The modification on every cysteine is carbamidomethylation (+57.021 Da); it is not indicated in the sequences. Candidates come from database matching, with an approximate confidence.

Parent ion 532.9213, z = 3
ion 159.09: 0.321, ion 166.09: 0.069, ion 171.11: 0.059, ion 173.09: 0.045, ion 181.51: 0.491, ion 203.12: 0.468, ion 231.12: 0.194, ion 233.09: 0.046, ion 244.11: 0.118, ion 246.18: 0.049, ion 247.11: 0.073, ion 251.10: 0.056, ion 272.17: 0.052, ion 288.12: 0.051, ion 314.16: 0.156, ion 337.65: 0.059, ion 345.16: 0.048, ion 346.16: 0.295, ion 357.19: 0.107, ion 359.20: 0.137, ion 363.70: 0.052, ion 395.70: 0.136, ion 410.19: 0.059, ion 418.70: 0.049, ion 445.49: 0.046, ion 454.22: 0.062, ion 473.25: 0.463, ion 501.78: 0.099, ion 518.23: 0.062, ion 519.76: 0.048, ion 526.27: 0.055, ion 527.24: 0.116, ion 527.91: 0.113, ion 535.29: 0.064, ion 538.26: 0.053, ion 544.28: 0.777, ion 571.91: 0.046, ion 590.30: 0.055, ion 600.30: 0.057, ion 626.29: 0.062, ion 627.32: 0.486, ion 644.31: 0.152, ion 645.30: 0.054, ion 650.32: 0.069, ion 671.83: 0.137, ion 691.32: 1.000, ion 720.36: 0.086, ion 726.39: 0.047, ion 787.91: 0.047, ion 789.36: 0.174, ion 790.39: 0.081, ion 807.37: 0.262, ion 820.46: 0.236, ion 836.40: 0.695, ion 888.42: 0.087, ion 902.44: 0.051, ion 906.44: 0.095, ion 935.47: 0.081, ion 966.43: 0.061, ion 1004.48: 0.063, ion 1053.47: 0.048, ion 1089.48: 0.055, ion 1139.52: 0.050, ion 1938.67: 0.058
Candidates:
* LGWTADYVM(ox)ANSPR - confident
Modified residues: oxidation on M9 | Calculated mass: 1595.7402 Da | Matched intensity: 60% | Bond coverage: 10 of 13 | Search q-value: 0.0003
Assigned peaks: y2 = 272.17, y3 = 359.20, y4 = 473.25, y5 = 544.28, y6 = 691.32, y6^2 = 346.16, y7 = 790.39, y7^2 = 395.70, y10 = 1139.52, b2 = 171.11, b3 = 357.19, b6 = 644.31, b7 = 807.37, b8 = 906.44, b9 = 1053.47, y5-H2O = 526.27, y6-CH4SO = 627.32, y6-CH4SO^2 = 314.16, y6-NH3^2 = 337.65, y7-CH4SO = 726.39, y7-CH4SO^2 = 363.70, y9-CH4SO = 1004.48, b6-H2O = 626.29, b7-H2O = 789.36, b8-H2O = 888.42, precursor-NH3^3 = 527.24, int(TA) = 173.09, int(GW) = 244.11, int(VM(ox)) = 247.11, int(TAD) = 288.12, int(GWT) = 345.16, imm W = 159.09

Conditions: Material from Chlamydomonas reinhardtii was analysed. The enzyme used for digestion was trypsin. Instrument for these spectra: Orbitrap Eclipse.